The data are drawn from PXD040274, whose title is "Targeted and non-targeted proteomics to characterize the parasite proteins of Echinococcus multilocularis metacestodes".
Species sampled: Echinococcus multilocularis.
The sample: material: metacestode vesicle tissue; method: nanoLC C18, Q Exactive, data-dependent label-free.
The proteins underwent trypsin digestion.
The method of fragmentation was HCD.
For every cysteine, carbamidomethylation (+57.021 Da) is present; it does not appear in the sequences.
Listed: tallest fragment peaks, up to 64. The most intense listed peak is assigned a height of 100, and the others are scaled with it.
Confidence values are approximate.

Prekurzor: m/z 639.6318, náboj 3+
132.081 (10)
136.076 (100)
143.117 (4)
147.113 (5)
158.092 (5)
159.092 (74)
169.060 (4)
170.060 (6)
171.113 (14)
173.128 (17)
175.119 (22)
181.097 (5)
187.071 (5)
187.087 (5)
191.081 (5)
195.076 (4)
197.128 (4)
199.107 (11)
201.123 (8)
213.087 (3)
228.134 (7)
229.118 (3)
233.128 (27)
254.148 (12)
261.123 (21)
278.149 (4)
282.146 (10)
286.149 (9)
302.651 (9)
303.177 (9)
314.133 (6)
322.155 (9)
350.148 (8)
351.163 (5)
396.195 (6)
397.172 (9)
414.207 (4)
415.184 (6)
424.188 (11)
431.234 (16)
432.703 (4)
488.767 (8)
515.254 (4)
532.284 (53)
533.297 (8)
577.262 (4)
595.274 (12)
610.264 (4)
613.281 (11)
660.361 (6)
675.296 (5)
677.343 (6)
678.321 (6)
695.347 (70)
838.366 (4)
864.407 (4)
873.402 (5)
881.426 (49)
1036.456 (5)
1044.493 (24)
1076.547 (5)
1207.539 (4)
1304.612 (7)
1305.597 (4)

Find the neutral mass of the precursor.
1915.874 Da, i.e. (m/z − 1.00728) × 3.

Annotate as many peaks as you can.
175.12 is y(1) +R, 303.18 is y(2) +Q, 431.23 is y(3) +Q, 532.28 is y(4) +T, 695.35 is y(5) +Y, 881.43 is y(6) +W, 1044.49 is y(7) +Y, 1207.54 is y(8) +Y, 1304.61 is y(9) +P, 187.07 is b(2) +EG, 415.18 is b(4) +ID, 613.28 is b(6) +PT, 873.40 is b(8) +PY, 1036.46 is b(9) +Y, 158.09 is y(1)-NH3, 286.15 is y(2)-NH3, 414.21 is y(3)-NH3, 515.25 is y(4)-NH3, 677.34 is y(5)-H2O, 678.32 is y(5)-NH3, 864.41 is y(6)-NH3, 432.70 is y(6)-NH3 2+, 169.06 is b(2)-H2O, 282.15 is b(3)-H2O, 397.17 is b(4)-H2O, 595.27 is b(6)-H2O, 143.12 is internal-GI-CO, 171.11 is internal-GI, 181.10 is internal-PT-H2O, 199.11 is internal-PT, 201.12 is internal-ID-CO, 213.09 is internal-DP, 229.12 is internal-ID, 233.13 is internal-PY-CO, 261.12 is internal-PY, 314.13 is internal-DPT, 322.16 is internal-YW-CO, 350.15 is internal-YW, 424.19 is internal-PYY, 610.26 is internal-PYYW, 136.08 is imm(Y), 159.09 is imm(W)

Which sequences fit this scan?
EGIDPTPYYWYTQQR
Posterior probability: 0.99

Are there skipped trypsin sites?
Missed sites: 0.